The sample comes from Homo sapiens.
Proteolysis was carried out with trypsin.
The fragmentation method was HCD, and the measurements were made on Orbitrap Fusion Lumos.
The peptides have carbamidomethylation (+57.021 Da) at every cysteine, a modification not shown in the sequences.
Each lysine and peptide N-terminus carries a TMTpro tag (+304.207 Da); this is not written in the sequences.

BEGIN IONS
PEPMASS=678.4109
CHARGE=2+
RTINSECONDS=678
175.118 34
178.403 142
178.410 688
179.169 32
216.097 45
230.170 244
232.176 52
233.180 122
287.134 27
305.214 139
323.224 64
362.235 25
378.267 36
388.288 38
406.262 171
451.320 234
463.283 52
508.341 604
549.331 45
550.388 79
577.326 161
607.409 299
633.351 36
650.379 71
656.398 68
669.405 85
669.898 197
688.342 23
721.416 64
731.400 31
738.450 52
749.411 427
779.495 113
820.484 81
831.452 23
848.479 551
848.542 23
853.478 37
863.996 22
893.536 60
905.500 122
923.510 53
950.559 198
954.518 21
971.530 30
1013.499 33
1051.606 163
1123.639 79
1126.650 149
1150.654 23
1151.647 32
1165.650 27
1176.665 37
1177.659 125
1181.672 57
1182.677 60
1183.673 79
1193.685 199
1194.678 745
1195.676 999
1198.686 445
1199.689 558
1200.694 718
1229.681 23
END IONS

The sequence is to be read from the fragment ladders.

The precursor at m/z 678.4109, charge 2+, has a neutral mass of 1354.807 Da.

From the C-terminus, the y series, with water plus one proton (19.018) as its origin:
y1 451.320: +432.302 = K(+304.21)
y2 508.341: +57.021 = G
y3 607.409: +99.068 = V
y5 779.495: +172.086 = a mass that would fit A + T
y6 893.536: +114.041 = N
y7 950.559: +57.023 = G
MH+ exceeds the last y ion by 405.26, corresponding to T with the terminal +304.21

b series, N-terminal residue first, counted from a proton (1.007):
b1 406.262: +405.255 = T with the terminal +304.21
b2 463.283: +57.021 = G
b3 577.326: +114.043 = N
b5 749.411: +172.085 = a mass that would fit A + T
b6 848.479: +99.068 = V
b7 905.500: +57.021 = G
Difference between MH+ less water and the last b ion: 432.30 = K(+304.21)

From these steps alone: TGN(172.085 Da)VGK.

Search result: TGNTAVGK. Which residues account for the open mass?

TA weighs 172.085, for the gap of 172.085.
Its calculated mass is 1354.807 Da, and the precursor gives 1354.807.

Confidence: 99%
Peaks accounted for:
y1	451.32
y2	508.34
y3	607.41
y5	779.50
y6	893.54
y7	950.56
b1	406.26
b2	463.28
b3	577.33
b5	749.41
b6	848.48
b7	905.50
b5-18	731.40
b6-17	831.45
a1	378.27
a3	549.33
a5	721.42
a6	820.48
precursor-18^2	669.41
precursor-17^2	669.90
internal NTA	287.13
whole tag	305.21